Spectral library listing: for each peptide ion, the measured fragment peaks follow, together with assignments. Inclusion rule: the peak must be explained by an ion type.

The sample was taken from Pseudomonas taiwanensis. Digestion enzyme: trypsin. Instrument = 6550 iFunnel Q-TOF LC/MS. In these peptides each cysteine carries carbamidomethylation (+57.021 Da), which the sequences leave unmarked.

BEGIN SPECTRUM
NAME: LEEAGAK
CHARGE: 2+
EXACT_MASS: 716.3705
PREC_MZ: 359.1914
84.080 ... 23 immonium K-NH3; 86.097 ... 1000 immonium L/I; 87.099 ... 66 immonium L/I M+1; 102.055 ... 42 immonium E
215.139 ... 252 a2; 218.150 ... 29 y2; 241.083 ... 20 int. EE-H2O; 243.134 ... 159 b2
259.094 ... 26 int. EE; 275.171 ... 90 y3; 346.209 ... 71 y4; 443.210 ... 20 b4
457.241 ... 38 y5-H2O; 458.225 ... 32 y5-NH3; 475.255 ... 282 y5; 586.280 ... 59 y6-H2O
604.295 ... 317 y6
END SPECTRUM
Est. probability: 99%

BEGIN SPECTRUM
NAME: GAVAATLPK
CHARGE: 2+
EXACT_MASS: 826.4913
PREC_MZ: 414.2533
70.065 ... 195 immonium P; 72.080 ... 1000 immonium V; 74.060 ... 77 immonium T; 84.081 ... 50 immonium K-NH3
101.070 ... 368 a2; 130.085 ... 54 y1-NH3; 147.112 ... 94 y1; 200.139 ... 92 a3
244.163 ... 428 y2; 299.170 ... 57 b4; 350.224 ... 294 y7^2; 458.295 ... 51 y4
529.333 ... 265 y5; 600.372 ... 399 y6; 699.444 ... 96 y7
END SPECTRUM
Est. probability: 99%